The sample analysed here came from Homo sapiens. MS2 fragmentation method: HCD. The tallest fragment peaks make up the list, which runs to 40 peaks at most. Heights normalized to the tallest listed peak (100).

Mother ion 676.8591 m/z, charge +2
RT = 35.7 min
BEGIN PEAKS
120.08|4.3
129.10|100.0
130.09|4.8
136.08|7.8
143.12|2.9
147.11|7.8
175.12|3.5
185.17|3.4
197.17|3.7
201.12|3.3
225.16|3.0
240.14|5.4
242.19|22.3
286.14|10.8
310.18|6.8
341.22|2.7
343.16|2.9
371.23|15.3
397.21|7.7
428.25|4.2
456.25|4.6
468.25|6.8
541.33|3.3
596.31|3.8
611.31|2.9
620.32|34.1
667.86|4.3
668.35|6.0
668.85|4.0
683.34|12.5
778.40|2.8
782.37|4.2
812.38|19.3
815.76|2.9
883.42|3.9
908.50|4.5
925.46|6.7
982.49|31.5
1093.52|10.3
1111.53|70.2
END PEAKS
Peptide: IKEGIESQASYK, probability 99%
PTMs: none
Elemental formula: C59H97N15O21
Monoisotopic mass: 1351.6983 Da
Mass error: +3.9 ppm
From protein: Disintegrin and metalloproteinase domain-containing protein 2 (ADAM2, Q99965)
Protein positions: 37-48
Measured neutral mass: 1351.704 Da
Identified fragments:
* 129.10 = y1-H2O
* 1111.53 = y10
* 620.32 = y11^2+
* 982.49 = y9
* 242.19 = b2
* 812.38 = y7
* 371.23 = b3
* 683.34 = y6
* 1093.52 = y10-H2O
* 147.11 = y1
* 136.08 = immonium Y
* 397.21 = y3
* 468.25 = y4
* 310.18 = y2
* 925.46 = y8
* 130.09 = y1-NH3
* 667.86 = precursor-H2O^2+
* 428.25 = b4
* 596.31 = y5
* 541.33 = b5
* 225.16 = b2-NH3
* 611.31 = y11-H2O^2+